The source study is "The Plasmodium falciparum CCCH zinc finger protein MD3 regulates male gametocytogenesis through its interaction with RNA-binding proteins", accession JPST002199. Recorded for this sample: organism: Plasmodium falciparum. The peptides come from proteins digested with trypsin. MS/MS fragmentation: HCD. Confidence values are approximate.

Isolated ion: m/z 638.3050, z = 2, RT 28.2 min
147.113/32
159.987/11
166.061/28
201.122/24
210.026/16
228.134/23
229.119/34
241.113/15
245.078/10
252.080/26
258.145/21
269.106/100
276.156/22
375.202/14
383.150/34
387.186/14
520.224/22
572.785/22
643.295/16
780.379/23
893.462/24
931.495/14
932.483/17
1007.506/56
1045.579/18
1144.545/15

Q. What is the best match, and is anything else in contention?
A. MHNLFLDEEK
Estimated confidence: 0.99

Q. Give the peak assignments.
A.
ion	m/z
b2+	269.106
y8+	1007.506
b3+	383.150
internal LD	229.119
y1+	147.113
internal LD-CO	201.122
y7+	893.462
y6+	780.379
internal NL	228.134
y2+	276.156
y9++	572.785
y4+	520.224
y2-H2O+	258.145
b5+	643.295
a2+	241.113
y9+	1144.545
internal NLF	375.202
y3-H2O+	387.186
internal DE	245.078

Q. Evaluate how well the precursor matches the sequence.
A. The computed m/z is 638.3055; the error is therefore -0.8 ppm.

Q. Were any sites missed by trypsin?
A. The peptide contains none.